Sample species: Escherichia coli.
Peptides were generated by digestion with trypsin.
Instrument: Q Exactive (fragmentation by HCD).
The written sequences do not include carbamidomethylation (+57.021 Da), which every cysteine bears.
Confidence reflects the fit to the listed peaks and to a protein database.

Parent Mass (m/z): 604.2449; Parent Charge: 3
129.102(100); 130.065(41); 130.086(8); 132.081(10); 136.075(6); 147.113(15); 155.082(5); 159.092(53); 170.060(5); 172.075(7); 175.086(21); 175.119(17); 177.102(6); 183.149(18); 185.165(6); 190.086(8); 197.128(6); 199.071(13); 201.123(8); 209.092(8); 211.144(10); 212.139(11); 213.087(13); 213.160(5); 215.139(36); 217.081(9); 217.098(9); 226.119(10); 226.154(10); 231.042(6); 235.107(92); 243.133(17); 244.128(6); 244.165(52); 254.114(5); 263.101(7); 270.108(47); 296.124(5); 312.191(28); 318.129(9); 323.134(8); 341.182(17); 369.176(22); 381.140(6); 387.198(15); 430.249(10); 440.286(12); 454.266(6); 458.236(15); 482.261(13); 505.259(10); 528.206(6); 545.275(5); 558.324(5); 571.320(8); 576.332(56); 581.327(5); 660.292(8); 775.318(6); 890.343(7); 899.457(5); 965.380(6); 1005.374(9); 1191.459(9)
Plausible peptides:
1. DFNDKWDDDDDWPK [99%]
Modifications: none; Elemental formula: C80H103N19O30; Calculated mass: 1809.7118 Da; Intensity explained: 38%; Backbone bonds with an ion: 10 of 13; Species: Escherichia coli; Residues the ladder does not order: D1-F2, N3-K5
Assignments:
129.102(100) y1-H2O; 130.065(41) n/a; 130.086(8) y1-NH3; 132.081(10) n/a; 136.075(6) n/a; 147.113(15) y1; 155.082(5) n/a; 159.092(53) immonium W; 170.060(5) n/a; 172.075(7) n/a; 175.086(21) n/a; 175.119(17) n/a; 177.102(6) n/a; 183.149(18) n/a; 185.165(6) n/a; 190.086(8) n/a; 197.128(6) n/a; 199.071(13) n/a; 201.123(8) n/a; 209.092(8) n/a; 211.144(10) n/a; 212.139(11) n/a; 213.087(13) n/a; 213.160(5) n/a; 215.139(36) n/a; 217.081(9) n/a; 217.098(9) n/a; 226.119(10) n/a; 226.154(10) y2-H2O; 231.042(6) n/a; 235.107(92) a2; 243.133(17) n/a; 244.128(6) n/a; 244.165(52) y2; 254.114(5) n/a; 263.101(7) b2; 270.108(47) n/a; 296.124(5) n/a; 312.191(28) n/a; 318.129(9) n/a; 323.134(8) n/a; 341.182(17) n/a; 369.176(22) n/a; 381.140(6) n/a; 387.198(15) n/a; 430.249(10) y3; 440.286(12) n/a; 454.266(6) n/a; 458.236(15) n/a; 482.261(13) n/a; 505.259(10) n/a; 528.206(6) n/a; 545.275(5) y4; 558.324(5) n/a; 571.320(8) n/a; 576.332(56) n/a; 581.327(5) n/a; 660.292(8) y5; 775.318(6) y6; 890.343(7) y7; 899.457(5) n/a; 965.380(6) n/a; 1005.374(9) y8; 1191.459(9) y9